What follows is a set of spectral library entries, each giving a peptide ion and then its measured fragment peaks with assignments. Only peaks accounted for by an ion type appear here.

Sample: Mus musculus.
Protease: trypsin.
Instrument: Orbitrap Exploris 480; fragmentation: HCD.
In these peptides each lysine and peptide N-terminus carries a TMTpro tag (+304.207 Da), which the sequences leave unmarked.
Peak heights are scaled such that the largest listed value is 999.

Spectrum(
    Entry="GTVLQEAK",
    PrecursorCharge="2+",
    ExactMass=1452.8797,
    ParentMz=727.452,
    mz=np.array([242.151, 305.215, 362.237, 435.289, 451.321, 463.285, 522.359, 534.359, 544.344, 562.355, 633.392, 647.444, 651.403, 675.439, 718.445, 761.448, 762.438, 775.503, 779.462, 803.498, 892.547, 904.544, 932.541, 975.585, 991.612, 1003.578]),
    rel_int=np.array([64, 381, 315, 150, 890, 755, 738, 359, 190, 999, 96, 138, 549, 913, 77, 84, 145, 131, 555, 619, 505, 99, 760, 56, 98, 309]),
    ion=["internal LQ", "cleaved tag", "b1", "a2", "y1", "b2", "y2", "a3", "b3-H2O", "b3", "y3-H2O", "a4", "y3", "b4", "prec-H2O(2+)", "y4-H2O", "y4-NH3", "a5", "y4", "b5", "y5", "a6", "b6", "a7", "y6", "b7"]
)
How sure: firm